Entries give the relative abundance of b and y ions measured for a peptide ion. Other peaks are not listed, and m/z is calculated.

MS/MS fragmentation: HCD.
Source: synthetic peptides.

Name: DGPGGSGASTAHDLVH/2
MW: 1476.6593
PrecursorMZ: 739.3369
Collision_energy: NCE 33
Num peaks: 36
156.077 100 y1
173.056 1 b2
255.145 17 y2
270.108 6 b3
327.130 8 b4
368.229 7 y3
384.151 11 b5
440.220 2 y8^2
471.183 7 b6
483.256 10 y4
498.212 1 b12^2
504.249 3 y10^2
528.205 2 b7
547.765 5 y11^2
555.726 1 b13^2
576.276 8 y12^2
599.242 4 b8
604.786 5 y13^2
612.268 2 b14^2
620.315 16 y5
653.313 50 y14^2
681.823 17 y15^2
691.352 9 y6
792.400 8 y7
858.359 1 b11
879.432 20 y8
950.469 8 y9
995.418 4 b12
1007.490 23 y10
1094.522 15 y11
1110.445 5 b13
1151.544 16 y12
1208.565 14 y13
1223.529 6 b14
1305.618 3 y14
1322.597 10 b15

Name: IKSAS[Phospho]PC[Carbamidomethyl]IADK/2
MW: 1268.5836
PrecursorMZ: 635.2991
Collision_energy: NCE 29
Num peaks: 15
147.113 23 y1
242.186 54 b2
262.140 24 y2
329.218 10 b3
333.177 26 y3
400.255 4 b4
446.261 6 y4
578.757 57 y10^2
703.344 100 y6
870.343 11 y7
937.421 8 b8
941.380 11 y8
1008.458 6 b9
1028.412 98 y9
1123.485 15 b10

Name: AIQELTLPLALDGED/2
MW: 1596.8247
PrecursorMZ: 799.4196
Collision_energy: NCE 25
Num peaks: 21
134.045 2 y1
185.128 4 b2
263.087 4 y2
313.187 8 b3
320.109 6 y3
435.136 12 y4
442.230 17 b4
548.220 13 y5
555.314 18 b5
619.257 12 y6
656.361 25 b6
732.341 1 y7
769.445 15 b7
829.394 100 y8
866.498 3 b8
942.478 20 y9
979.582 2 b9
1043.526 4 y10
1050.619 6 b10
1156.610 2 y11
1163.703 2 b11

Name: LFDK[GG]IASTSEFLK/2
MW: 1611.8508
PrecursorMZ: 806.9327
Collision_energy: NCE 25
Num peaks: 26
147.113 9 y1
260.197 7 y2
261.160 8 b2
376.187 6 b3
407.265 10 y3
536.308 4 y4
618.325 28 b4
619.343 22 y10^2
623.340 10 y5
676.856 47 y11^2
724.388 11 y6
731.409 47 b5
733.880 1 b12^2
750.391 36 y12^2
802.446 29 b6
811.420 54 y7
882.457 100 y8
889.478 6 b7
990.525 5 b8
995.541 50 y9
1077.557 2 b9
1206.600 6 b10
1237.679 8 y10
1352.706 17 y11
1353.668 11 b11
1466.753 8 b12